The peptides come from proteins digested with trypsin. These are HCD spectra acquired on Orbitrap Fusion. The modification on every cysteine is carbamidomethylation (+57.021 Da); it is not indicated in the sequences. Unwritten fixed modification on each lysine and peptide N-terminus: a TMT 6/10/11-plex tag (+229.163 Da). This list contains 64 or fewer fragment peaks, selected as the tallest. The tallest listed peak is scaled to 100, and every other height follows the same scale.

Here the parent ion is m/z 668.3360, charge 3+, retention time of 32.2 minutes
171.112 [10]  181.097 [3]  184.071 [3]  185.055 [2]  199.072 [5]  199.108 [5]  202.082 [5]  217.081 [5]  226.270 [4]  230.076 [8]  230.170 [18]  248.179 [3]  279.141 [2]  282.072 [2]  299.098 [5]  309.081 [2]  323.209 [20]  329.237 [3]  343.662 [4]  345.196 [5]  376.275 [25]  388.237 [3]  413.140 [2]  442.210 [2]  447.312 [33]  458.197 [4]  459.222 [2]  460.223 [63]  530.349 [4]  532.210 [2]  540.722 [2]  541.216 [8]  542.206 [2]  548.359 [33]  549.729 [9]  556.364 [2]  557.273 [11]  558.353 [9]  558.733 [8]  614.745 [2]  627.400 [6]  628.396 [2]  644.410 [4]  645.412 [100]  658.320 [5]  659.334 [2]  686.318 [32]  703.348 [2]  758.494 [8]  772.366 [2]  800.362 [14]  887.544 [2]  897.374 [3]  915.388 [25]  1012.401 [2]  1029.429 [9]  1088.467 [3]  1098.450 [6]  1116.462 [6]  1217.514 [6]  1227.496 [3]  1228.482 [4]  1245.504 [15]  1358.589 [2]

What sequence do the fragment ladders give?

The neutral mass is 2001.986 Da for the 3+ precursor at m/z 668.3360.

y series (read from the C-terminus; start 19.018, water plus a proton):
y1 376.275: +357.257 = K(+229.16)
y2 447.312: +71.037 = A
y3 548.359: +101.047 = T
y4 645.412: +97.053 = P
y5 758.494: +113.082 = L/I
y6 887.544: +129.050 = E
Gap from the last y ion to MH+: 1115.45 = unidentified residues

b series, read from the N-terminus, starting from a proton (1.007):
b1 345.196: +344.189 = D with the terminal +229.16
b2 460.223: +115.027 = D
b3 557.273: +97.050 = P
b4 686.318: +129.045 = E
b5 800.362: +114.044 = N
b6 915.388: +115.026 = D
b7 1029.429: +114.041 = N
b8 1116.462: +87.033 = S
b9 1245.504: +129.042 = E
b10 1358.589: +113.085 = L/I

The peptide in the match is DDPENDNSELPTAK, at 2001.990 Da by calculation. The steps do not tell L from I, so the letters chosen there are not shown by the ladders.

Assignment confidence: 0.99
Peak annotations: 645.412 y4 | 460.223 b2 | 447.312 y2 | 548.359 y3 | 686.318 b4 | 376.275 y1 | 915.388 b6 | 323.209 y4(2+) | 230.170 whole tag | 1245.504 b9 | 800.362 b5 | 557.273 b3 | 171.112 int(PT-CO) | 1029.429 b7 | 758.494 y5 | 230.076 int(ND) | 1217.514 a9 | 1098.450 b8-H2O | 1116.462 b8 | 627.400 y4-H2O | 199.072 int(SE-H2O) | 199.108 int(PT) | 345.196 b1 | 202.082 int(NS) | 658.320 a4 | 217.081 int(SE) | 530.349 y3-H2O | 1228.482 b9-NH3 | 181.097 int(PT-H2O) | 1088.467 a8 | 184.071 int(NS-H2O) | 897.374 b6-H2O | 1227.496 b9-H2O | 772.366 a5 | 887.544 y6 | 442.210 b2-H2O | 1012.401 b7-NH3 | 1358.589 b10